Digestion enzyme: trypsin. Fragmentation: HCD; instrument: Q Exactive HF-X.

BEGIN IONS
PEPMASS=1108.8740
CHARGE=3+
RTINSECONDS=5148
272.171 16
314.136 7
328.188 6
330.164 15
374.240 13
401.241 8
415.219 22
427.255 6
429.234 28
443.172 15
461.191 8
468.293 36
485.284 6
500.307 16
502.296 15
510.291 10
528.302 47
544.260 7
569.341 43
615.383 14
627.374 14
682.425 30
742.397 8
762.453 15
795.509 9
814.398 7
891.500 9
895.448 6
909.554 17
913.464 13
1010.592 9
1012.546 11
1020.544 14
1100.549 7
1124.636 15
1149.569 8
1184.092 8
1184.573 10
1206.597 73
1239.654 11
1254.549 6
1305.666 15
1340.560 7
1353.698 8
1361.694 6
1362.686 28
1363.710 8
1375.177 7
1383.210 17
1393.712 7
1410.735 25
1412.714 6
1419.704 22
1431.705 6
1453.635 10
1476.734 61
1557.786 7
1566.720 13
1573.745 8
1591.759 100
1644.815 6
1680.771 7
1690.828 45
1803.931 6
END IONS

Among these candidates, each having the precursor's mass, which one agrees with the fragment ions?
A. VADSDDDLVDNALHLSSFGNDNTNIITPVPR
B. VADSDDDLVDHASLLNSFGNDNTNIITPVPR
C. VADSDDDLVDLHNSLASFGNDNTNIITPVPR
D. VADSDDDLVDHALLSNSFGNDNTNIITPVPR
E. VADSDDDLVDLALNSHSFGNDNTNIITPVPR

B, which is VADSDDDLVDHASLLNSFGNDNTNIITPVPR. In terms of matched b and y ions, the counts are 16 for A, 19 for B, 16 for C, 17 for D and 16 for E.

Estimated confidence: 0.99
Fragment annotation: 272.171: y2 +PR, 468.293: y4 +PV, 569.341: y5 +T, 682.425: y6 +I, 795.509: y7 +I, 909.554: y8 +N, 1010.592: y9 +T, 1124.636: y10 +N, 1239.654: y11 +D, 1353.698: y12 +N, 1410.735: y13 +G, 1557.786: y14 +F, 1644.815: y15 +S, 1361.694: y25^2, 1476.734: y27^2 +DD, 1340.560: b13, 1453.635: b14 +L, 1566.720: b15 +L, 1680.771: b16 +N, 1393.712: y13-17, 814.398: y15-17^2, 328.188: int(DLV)